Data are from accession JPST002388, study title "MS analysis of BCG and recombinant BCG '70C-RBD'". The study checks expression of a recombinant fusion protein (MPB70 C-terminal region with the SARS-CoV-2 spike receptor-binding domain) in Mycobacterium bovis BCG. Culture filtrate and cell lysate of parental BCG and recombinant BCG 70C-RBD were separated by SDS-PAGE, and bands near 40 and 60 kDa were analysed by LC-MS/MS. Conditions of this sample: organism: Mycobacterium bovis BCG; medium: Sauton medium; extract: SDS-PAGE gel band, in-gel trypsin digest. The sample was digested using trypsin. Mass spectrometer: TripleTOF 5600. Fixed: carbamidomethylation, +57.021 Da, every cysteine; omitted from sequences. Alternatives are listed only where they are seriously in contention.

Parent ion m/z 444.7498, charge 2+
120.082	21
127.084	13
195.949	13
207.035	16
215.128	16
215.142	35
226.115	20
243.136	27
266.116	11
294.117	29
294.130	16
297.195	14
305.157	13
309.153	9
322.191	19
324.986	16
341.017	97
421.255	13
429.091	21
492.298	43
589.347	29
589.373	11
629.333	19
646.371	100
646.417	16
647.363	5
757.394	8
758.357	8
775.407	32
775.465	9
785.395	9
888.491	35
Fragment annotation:
y6+: 646.371
y4+: 492.298
a2+: 215.142
y7+: 775.407
y5+: 589.347
b2+: 243.136
imm. F: 120.082
y6-NH3+: 629.333
y2+: 322.191
y2-NH3+: 305.157
y3+: 421.255
y7-H2O+: 757.394
Candidate sequences:
1) LEGPAVFR [confident, 99%]
Modified residues: none | Molecular formula: C41H65N11O11 | Calculated monoisotopic mass: 887.4865 Da | Matched intensity: 48% | Cleavages seen: 6 of 7 | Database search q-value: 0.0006 | Stretches of unproven order: F7-R8